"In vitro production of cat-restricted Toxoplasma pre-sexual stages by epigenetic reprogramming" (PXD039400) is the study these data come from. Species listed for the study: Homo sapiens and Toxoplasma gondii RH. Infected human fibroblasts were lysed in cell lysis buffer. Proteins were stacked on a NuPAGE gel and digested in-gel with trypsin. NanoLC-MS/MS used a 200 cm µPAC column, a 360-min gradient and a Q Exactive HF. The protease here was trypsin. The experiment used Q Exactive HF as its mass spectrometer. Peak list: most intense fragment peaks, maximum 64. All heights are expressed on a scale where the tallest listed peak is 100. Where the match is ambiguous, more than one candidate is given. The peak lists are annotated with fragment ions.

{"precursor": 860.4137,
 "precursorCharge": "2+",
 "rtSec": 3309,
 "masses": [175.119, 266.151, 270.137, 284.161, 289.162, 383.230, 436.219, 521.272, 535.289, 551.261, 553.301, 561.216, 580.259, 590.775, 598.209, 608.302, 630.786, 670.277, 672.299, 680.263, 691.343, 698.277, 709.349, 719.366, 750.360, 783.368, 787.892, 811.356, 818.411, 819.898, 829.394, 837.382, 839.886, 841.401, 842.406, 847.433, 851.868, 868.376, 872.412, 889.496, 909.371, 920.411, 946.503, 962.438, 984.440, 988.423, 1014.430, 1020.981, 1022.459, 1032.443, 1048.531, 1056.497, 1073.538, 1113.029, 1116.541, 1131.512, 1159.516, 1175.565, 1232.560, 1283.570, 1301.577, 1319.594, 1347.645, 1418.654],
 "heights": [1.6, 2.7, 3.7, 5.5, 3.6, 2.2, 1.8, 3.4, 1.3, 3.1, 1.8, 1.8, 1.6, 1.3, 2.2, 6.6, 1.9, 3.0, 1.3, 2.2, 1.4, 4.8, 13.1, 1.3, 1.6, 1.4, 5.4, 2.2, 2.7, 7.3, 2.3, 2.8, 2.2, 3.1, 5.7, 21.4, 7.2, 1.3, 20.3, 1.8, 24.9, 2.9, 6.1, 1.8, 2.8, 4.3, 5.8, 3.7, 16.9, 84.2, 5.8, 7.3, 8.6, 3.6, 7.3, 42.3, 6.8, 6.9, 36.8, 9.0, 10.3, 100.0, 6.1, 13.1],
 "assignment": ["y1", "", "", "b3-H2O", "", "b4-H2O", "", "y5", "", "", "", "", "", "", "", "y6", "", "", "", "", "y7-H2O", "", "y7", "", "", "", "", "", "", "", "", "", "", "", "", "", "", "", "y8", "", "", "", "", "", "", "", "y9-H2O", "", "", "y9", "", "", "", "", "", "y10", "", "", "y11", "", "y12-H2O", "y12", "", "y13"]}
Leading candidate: LSTVSTVC(+57.02)YTSGTTSR
Match confidence: 0.99
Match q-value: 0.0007
Protein: Long-chain fatty acid CoA ligase, putative (BN1205_103635, V4YTZ2)